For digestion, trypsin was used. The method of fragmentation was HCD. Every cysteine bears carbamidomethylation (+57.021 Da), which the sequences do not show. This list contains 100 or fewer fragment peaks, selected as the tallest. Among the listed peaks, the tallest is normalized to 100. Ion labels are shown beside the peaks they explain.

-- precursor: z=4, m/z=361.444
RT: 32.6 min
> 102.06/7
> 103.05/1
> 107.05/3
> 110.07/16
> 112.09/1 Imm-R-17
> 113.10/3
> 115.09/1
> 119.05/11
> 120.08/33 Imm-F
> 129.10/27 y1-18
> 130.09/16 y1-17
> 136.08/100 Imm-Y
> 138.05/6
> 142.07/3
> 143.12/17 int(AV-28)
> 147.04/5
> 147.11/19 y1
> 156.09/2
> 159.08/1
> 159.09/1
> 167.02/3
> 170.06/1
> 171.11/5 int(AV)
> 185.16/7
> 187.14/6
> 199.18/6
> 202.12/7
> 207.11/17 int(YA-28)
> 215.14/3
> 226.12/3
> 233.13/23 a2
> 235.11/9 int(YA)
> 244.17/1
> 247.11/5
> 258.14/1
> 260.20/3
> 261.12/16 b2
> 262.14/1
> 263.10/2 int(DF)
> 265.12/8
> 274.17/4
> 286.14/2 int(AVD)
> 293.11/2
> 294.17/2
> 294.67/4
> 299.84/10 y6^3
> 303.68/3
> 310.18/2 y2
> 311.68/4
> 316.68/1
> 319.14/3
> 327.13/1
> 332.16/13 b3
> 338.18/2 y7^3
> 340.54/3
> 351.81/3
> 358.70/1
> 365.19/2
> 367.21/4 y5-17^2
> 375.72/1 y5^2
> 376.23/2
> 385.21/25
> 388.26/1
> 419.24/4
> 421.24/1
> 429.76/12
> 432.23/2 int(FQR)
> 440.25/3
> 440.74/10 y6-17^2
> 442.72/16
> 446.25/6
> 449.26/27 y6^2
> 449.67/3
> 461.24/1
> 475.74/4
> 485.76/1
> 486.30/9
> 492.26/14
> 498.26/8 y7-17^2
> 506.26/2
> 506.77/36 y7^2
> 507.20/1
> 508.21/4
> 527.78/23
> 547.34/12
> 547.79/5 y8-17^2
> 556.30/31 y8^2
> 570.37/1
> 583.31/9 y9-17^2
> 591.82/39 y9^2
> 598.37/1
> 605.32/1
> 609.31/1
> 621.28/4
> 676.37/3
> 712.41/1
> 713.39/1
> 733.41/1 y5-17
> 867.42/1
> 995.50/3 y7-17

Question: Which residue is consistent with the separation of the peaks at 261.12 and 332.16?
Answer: The two peaks differ by 71.04; this matches alanine (A), residue mass 71.04.

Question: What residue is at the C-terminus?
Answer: Lysine [K].

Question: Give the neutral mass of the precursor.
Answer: M = (m/z − 1.00728) × 4 = 1441.747 Da.

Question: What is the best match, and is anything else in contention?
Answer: PYAVDFQRRYK (0.99)

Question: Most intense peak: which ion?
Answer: The peak at m/z 136.08 comes from Imm-Y, that is, the immonium ion of tyrosine.